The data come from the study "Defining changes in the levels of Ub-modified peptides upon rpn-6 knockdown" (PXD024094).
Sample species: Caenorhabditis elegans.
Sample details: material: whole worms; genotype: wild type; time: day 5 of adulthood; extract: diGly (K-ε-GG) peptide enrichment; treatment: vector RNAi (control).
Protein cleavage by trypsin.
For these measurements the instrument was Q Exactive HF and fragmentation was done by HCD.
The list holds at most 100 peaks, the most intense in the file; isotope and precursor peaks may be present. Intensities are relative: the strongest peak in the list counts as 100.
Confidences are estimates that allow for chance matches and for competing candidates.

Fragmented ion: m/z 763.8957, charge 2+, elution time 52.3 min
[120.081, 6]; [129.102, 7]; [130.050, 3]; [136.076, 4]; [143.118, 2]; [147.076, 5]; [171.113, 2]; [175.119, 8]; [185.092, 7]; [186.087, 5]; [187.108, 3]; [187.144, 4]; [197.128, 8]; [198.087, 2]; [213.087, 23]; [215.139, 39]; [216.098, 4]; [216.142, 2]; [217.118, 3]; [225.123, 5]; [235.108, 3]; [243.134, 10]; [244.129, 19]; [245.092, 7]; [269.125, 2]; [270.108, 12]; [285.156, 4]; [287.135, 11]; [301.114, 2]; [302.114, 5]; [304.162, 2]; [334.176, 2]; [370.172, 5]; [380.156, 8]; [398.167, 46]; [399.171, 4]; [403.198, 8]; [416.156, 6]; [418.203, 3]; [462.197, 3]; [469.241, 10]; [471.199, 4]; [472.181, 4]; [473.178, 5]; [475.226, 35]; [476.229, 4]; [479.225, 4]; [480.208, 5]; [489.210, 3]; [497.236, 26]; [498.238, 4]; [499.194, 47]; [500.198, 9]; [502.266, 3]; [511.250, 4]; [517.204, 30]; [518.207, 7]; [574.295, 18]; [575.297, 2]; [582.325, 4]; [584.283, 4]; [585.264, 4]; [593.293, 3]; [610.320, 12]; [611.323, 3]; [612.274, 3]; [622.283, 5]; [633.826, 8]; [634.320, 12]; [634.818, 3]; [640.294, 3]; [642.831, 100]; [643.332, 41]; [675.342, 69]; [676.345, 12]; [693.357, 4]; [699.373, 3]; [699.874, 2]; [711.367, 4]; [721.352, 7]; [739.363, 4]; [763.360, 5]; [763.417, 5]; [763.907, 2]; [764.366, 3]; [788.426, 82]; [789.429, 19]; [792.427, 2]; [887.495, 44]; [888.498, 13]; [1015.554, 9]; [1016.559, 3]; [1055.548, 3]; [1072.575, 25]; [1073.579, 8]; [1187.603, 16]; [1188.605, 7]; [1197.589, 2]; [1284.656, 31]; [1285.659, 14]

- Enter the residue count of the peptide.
  A total of 14 residues.

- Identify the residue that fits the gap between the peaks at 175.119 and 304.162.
  The distance between the peaks is 129.043, which fits the residue mass of glutamate (E), 129.043.

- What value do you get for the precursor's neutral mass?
  1525.777 Da [(m/z − 1.00728) × 2].

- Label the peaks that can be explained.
  y(1) = 175.119, int PD-CO = 185.092, int GQ = 186.087, int PD = 213.087, a(2) = 215.139, a(2) isotope = 216.142, b(2)-H2O = 225.123, b(2) = 243.134, int PDG = 270.108, int GQV = 285.156, y(2)-NH3 = 287.135, int DGQ = 301.114, y(2) = 304.162, int PDGQ = 398.167, int PDGQ isotope = 399.171, y(3) = 418.203, y(4) = 475.226, y(4) isotope = 476.229, int PDGQV = 497.236, int PDGQV isotope = 498.238, y(5) = 574.295, y(5) isotope = 575.297, int PDGQVI = 610.320, int PDGQVI isotope = 611.323, b(6)-H2O = 622.283, y(12)-H2O 2+ = 633.826, y(12)-NH3 2+ = 634.320, y(12)-NH3 2+ isotope = 634.818, b(6) = 640.294, y(12) 2+ = 642.831, y(12) 2+ isotope = 643.332, y(6) = 675.342, y(6) isotope = 676.345, y(13) 2+ = 699.373, y(13) 2+ isotope = 699.874, a(7) = 711.367, b(7)-H2O = 721.352, b(7) = 739.363, y(7) = 788.426, y(7) isotope = 789.429, y(8) = 887.495, y(8) isotope = 888.498, y(9) = 1015.554, y(9) isotope = 1016.559, y(10)-NH3 = 1055.548, y(10) = 1072.575, y(10) isotope = 1073.579, y(11) = 1187.603, y(11) isotope = 1188.605, y(12) = 1284.656, y(12) isotope = 1285.659

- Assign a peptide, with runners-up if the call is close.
  ELPDGQVITVGNER 99%

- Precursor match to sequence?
  The expected m/z is 763.8941, making the error +2.1 ppm.

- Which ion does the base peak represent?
  Ion y(12) 2+ is the peak at m/z 642.831: the last 12 residues (PDGQVITVGNER), charge 2+.

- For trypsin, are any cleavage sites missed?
  No missed cleavages.